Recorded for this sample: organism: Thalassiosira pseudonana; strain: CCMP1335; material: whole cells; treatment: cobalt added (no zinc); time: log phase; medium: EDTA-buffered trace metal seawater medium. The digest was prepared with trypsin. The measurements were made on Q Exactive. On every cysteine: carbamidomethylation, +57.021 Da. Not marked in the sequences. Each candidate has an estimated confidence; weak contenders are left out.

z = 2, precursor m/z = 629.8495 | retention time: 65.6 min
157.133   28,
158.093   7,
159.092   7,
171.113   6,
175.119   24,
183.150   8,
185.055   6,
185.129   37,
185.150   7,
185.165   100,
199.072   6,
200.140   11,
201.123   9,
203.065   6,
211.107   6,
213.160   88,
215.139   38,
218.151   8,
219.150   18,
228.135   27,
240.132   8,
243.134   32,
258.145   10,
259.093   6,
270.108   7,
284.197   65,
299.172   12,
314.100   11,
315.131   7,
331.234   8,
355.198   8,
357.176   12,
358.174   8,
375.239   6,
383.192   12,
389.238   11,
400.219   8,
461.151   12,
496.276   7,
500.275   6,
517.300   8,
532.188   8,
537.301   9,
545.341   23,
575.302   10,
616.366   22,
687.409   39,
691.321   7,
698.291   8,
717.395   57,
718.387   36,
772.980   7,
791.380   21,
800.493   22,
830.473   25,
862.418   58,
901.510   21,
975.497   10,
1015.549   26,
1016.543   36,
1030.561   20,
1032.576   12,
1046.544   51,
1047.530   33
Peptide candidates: {"VIAIATDDELAK": "confident"}
Modified residues: none
Molecular formula: C55H95N13O20
Error: +2.2 ppm
Protein match: inorganic diphosphatase (THAPSDRAFT_269348, B8C6T9)
Residues: 185-196
Neutral mass: 1257.684 Da
Peak annotations: 185.165 [a2+], 200.140 [y2-H2O+], 201.123 [y2-NH3+], 213.160 [b2+], 218.151 [y2+], 284.197 [b3+], 331.234 [y3+], 575.302 [y5+], 791.380 [y7+], 862.418 [y8+], 975.497 [y9+], 1046.544 [y10+]
Likely interfering peptide: DSEELAVQLEK (2+, m/z 630.82): 203.065 [b2+], 389.238 [y3+], 461.151 [b4+], 517.300 [y4+], 616.366 [y5+], 687.409 [y6+], 800.493 [y7+]